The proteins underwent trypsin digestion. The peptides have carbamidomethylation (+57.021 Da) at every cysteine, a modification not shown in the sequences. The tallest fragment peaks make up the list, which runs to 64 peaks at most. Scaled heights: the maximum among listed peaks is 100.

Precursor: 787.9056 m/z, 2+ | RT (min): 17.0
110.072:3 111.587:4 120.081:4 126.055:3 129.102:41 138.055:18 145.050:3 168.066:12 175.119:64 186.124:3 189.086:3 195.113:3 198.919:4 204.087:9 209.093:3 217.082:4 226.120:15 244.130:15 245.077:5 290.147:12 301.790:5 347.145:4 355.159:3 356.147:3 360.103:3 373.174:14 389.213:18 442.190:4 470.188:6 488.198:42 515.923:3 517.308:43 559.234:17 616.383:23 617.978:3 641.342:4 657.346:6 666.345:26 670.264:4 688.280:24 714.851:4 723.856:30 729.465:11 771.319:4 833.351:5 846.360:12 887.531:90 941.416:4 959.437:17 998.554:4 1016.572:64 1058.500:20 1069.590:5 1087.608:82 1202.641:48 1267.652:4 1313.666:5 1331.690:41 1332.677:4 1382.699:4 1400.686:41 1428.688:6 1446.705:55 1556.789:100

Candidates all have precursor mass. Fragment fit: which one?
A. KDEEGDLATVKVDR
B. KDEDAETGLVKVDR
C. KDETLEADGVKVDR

Candidate B. Matching b and y ions: 17 for A, 23 for B and 15 for C.

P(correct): 99%
Peak identities: 175.119 = y1 | 290.147 = y2 | 389.213 = y3 | 517.308 = y4 | 616.383 = y5 | 729.465 = y6 | 887.531 = y8 | 1016.572 = y9 | 1087.608 = y10 | 1202.641 = y11 | 1331.690 = y12 | 666.345 = y12(2+) | 1446.705 = y13 | 723.856 = y13(2+) | 244.130 = b2 | 373.174 = b3 | 488.198 = b4 | 559.234 = b5 | 688.280 = b6 | 846.360 = b8 | 959.437 = b9 | 1058.500 = b10 | 1400.686 = b13 | 998.554 = y9-H2O | 1069.590 = y10-H2O | 1313.666 = y12-H2O | 657.346 = y12-H2O(2+) | 1428.688 = y13-H2O | 714.851 = y13-H2O(2+) | 226.120 = b2-H2O | 355.159 = b3-H2O | 356.147 = b3-NH3 | 470.188 = b4-H2O | 670.264 = b6-H2O | 771.319 = b7-H2O | 941.416 = b9-H2O | 1267.652 = b12-H2O | 1382.699 = b13-H2O | 217.082 = internal DE-CO | 245.077 = internal DE | 360.103 = internal DED